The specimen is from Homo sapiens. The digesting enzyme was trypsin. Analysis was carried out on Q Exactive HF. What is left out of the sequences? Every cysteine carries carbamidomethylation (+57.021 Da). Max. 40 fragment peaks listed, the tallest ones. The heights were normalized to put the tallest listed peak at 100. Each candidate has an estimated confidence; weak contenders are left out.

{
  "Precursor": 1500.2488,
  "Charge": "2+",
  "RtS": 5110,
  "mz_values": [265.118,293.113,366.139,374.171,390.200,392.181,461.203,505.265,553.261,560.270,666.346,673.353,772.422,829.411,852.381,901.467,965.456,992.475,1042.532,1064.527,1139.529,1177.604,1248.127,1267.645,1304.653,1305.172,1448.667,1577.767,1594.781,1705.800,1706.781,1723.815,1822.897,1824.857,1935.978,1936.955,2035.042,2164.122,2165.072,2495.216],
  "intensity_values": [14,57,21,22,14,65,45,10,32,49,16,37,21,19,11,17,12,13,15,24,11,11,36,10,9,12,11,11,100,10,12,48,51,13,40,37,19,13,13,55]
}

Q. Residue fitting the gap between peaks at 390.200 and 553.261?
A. Here the gap is 163.061, a match for tyrosine (Y) with its residue mass of 163.063.

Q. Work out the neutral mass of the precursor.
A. It is 2998.483 Da, since (m/z − 1.00728) × 2 gives that value.

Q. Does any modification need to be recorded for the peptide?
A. Negative.

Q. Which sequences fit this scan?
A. EYVLPSFEVIVEPTEKFYYIYNEK, probability 0.99

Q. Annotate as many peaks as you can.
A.
265.118 a2
293.113 b2
374.171 b3-H2O
390.200 y3
392.181 b3
461.203 int PSFE
505.265 b4
553.261 y4
560.270 int PSFEV
666.346 y5
673.353 int PSFEVI
829.411 y6
965.456 b8
992.475 y7
1064.527 b9
1139.529 y8
1177.604 b10
1248.127 y20^2
1267.645 y9
1304.653 y21^2
1577.767 y12-NH3
1594.781 y12
1705.800 y13-H2O
1706.781 y13-NH3
1723.815 y13
1822.897 y14
1935.978 y15
2035.042 y16
2164.122 y17
2495.216 y20

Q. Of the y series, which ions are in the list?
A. y3, y4, y5, y6, y7, y8, y9, y12, y13, y14, y15, y16, y17, y20 and y21.